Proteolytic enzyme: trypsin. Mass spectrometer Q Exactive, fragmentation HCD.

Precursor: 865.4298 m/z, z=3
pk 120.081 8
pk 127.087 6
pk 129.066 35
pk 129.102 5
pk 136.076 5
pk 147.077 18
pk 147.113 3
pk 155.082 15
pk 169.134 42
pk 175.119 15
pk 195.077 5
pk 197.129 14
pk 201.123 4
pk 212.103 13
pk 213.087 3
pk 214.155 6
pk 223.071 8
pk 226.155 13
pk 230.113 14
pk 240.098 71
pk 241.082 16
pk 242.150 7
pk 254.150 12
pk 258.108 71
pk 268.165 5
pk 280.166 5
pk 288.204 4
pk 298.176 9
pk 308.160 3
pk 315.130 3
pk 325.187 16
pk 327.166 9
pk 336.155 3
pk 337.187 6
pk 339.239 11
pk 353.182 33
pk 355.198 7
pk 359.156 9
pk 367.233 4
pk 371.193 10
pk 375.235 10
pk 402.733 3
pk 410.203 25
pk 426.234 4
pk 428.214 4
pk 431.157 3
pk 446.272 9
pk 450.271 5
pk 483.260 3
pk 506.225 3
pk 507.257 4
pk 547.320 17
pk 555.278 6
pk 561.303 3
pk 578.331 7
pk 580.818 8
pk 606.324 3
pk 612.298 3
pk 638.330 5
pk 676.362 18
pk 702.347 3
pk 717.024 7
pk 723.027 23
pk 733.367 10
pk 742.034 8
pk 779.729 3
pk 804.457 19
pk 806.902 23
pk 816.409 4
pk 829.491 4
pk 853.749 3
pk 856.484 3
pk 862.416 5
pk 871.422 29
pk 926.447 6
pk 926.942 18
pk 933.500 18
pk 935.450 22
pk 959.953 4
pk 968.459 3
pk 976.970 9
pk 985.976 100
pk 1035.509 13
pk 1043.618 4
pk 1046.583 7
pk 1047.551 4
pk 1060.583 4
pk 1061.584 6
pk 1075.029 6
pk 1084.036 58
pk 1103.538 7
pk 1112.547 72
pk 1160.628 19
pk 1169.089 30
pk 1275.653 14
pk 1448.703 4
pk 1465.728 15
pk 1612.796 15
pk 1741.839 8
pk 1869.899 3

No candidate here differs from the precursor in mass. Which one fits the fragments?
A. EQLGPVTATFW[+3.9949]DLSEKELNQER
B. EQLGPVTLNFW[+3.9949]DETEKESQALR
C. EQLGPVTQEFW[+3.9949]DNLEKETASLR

The peptide is EQLGPVTQEFW[+3.9949]DNLEKETASLR (C). Matched b and y ion counts: 12 for A, 12 for B and 30 for C.

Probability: 0.90
What each peak is: 175.12 [y1 +R], 288.20 [y2 +L], 375.24 [y3 +S], 446.27 [y4 +A], 547.32 [y5 +T], 676.36 [y6 +E], 804.46 [y7 +K], 402.73 [y7 2+], 933.50 [y8 +E], 1046.58 [y9 +L], 1160.63 [y10 +N], 580.82 [y10 2+], 1275.65 [y11 +D], 638.33 [y11 2+], 1465.73 [y12 +W[+3.9949]], 733.37 [y12 2+], 1612.80 [y13 +F], 806.90 [y13 2+], 1741.84 [y14 +E], 871.42 [y14 2+], 1869.90 [y15 +Q], 935.45 [y15 2+], 985.98 [y16 2+ +T], 1035.51 [y17 2+ +V], 1084.04 [y18 2+ +P], 1112.55 [y19 2+ +G], 742.03 [y19 3+], 1169.09 [y20 2+ +L], 779.73 [y20 3+], 258.11 [b2 +EQ], 371.19 [b3 +L], 428.21 [b4 +G], 1448.70 [y12-NH3], 862.42 [y14-H2O 2+], 926.45 [y15-H2O 2+], 926.94 [y15-NH3 2+], 976.97 [y16-H2O 2+], 1103.54 [y19-H2O 2+], 240.10 [b2-H2O], 241.08 [b2-NH3], 353.18 [b3-H2O], 410.20 [b4-H2O], 507.26 [b5-H2O], 606.32 [b6-H2O], 230.11 [a2], 127.09 [internal GP-CO], 155.08 [internal GP], 169.13 [internal PV-CO], 197.13 [internal PV], 201.12 [internal VT], 214.16 [internal QL-CO], 242.15 [internal QL], 254.15 [internal GPV], 268.17 [internal LGP], 280.17 [internal PVT-H2O], 298.18 [internal PVT], 355.20 [internal GPVT], 359.16 [internal TQE], 367.23 [internal LGPV], 426.23 [internal PVTQ], 506.23 [internal TQEF], 555.28 [internal PVTQE], 702.35 [internal PVTQEF], 120.08 [imm. F]